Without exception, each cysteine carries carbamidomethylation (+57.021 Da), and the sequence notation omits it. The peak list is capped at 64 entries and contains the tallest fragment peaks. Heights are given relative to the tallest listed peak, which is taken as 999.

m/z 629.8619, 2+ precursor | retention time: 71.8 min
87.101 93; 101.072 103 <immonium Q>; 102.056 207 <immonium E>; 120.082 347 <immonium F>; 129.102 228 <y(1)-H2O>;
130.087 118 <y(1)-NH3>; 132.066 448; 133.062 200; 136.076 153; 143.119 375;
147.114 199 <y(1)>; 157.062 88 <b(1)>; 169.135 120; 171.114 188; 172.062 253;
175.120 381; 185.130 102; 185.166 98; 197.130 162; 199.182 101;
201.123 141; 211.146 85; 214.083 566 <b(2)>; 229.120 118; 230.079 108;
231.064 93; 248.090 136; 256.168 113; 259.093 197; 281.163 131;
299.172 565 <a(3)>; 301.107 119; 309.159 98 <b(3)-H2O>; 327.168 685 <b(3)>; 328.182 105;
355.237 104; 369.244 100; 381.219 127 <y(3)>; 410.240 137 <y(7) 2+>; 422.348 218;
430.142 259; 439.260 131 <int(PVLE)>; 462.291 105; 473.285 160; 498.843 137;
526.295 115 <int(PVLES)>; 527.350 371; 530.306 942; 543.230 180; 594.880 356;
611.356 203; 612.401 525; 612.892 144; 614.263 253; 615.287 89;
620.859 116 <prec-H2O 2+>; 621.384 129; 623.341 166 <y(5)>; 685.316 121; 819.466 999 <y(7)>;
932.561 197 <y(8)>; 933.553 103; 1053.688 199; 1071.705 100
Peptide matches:
  [+27.9949]-QGLLPVLESFK (90%)
Modifications: formylation on the N-terminus
Chemical formula: C59H95N13O17
Matched intensity: 37%
Backbone bonds with an ion: 7 of 10
Order not fixed by the main ion series: P5-V6, L7-E8, S9-F10

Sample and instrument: Derived from Homo sapiens. Experimental condition: material: kidney biopsy, formalin-fixed paraffin-embedded; clinical group: focal segmental glomerulosclerosis (children). Proteolytic enzyme: trypsin. Which instrument and fragmentation? Q Exactive HF and HCD.